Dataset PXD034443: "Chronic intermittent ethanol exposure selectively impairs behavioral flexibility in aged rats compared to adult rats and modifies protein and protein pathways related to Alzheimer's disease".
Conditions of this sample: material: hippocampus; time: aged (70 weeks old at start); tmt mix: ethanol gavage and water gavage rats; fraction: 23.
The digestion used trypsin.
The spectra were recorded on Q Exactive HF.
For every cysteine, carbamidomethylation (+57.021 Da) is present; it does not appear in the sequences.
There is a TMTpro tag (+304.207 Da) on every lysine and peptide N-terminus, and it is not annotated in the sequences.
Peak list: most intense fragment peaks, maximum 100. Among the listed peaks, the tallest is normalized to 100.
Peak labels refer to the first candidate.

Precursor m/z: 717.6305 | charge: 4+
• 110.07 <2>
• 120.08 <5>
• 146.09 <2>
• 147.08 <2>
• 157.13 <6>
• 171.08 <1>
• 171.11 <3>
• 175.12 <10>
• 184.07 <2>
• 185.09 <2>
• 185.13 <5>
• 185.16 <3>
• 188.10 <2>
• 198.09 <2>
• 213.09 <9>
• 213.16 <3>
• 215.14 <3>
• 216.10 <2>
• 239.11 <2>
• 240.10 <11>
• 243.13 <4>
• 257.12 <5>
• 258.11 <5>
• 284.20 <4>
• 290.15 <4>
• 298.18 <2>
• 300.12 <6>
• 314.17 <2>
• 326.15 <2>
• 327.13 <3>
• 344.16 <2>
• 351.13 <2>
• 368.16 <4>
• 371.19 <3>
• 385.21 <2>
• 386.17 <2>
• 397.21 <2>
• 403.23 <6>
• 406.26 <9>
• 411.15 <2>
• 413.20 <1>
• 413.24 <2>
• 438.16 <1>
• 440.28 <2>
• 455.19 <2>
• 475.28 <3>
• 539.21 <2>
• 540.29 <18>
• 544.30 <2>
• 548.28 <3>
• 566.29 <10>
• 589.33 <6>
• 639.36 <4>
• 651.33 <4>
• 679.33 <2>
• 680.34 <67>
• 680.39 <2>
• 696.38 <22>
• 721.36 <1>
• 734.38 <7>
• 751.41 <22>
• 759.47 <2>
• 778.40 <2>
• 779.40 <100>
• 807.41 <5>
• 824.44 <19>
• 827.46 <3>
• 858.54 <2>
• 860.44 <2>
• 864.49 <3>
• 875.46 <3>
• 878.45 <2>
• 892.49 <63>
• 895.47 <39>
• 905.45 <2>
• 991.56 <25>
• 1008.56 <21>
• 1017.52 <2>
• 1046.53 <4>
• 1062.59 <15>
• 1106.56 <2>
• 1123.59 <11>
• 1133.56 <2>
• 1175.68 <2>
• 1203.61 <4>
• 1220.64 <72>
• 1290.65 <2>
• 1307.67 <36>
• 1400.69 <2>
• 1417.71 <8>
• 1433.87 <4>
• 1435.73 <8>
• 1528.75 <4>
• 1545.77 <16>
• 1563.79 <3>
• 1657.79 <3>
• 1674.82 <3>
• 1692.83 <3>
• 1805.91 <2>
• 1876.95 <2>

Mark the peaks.
175.12: y1+
290.15: y2+
403.23: y3+
540.29: y4+
639.36: y5+
696.38: y6+
824.44: y7+
895.47: y8+
1008.56: y9+
1123.59: y10+
1220.64: y11+
1307.67: y12+
1435.73: y13+
1563.79: y14+
1692.83: y15+
1805.91: y16+
1876.95: y17+
406.26: b1+
566.29: b2+
680.34: b3+
779.40: b4+
892.49: b5+
991.56: b6+
1062.59: b7+
1175.68: b8+
807.41: y7-NH3+
878.45: y8-NH3+
1106.56: y10-NH3+
1203.61: y11-NH3+
1290.65: y12-NH3+
1417.71: y13-H2O+
1545.77: y14-H2O+
1674.82: y15-H2O+
548.28: b2-H2O+
875.46: b5-NH3+
751.41: a4+
864.49: a5+
157.13: int. AL-CO
171.11: int. VA
185.09: int. SP
185.13: int. AL
185.16: int. VL-CO
188.10: int. QS-CO
198.09: int. QS-H2O
213.09: int. PD
213.16: int. VL
215.14: int. LE-CO
216.10: int. QS
240.10: int. EQ-H2O
243.13: int. LE
257.12: int. QQ
258.11: int. EQ
284.20: int. LVA
300.12: int. SPD
314.17: int. ALE
326.15: int. QQS-H2O
344.16: int. QQS
368.16: int. EQQ-H2O
371.19: int. LEQ
386.17: int. EQQ
397.21: int. PDIA
413.20: int. SPDI
413.24: int. VALE
110.07: Imm-H

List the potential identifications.
TCNVLVALEQQSPDIAQGVHLDR
P(correct): 99%

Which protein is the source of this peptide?
S-adenosylmethionine synthase isoform type-2 (Mat2a, P18298), residues 103 to 125 (other genes whose proteins hold it: 2).

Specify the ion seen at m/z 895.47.
You are looking at y8+ at m/z 895.47, which corresponds to the last 8 residues (AQGVHLDR), charge 1+.

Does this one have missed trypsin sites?
Zero missed sites.

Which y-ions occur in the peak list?
y1, y2, y3, y4, y5, y6, y7, y8, y9, y10, y11, y12, y13, y14, y15, y16 and y17.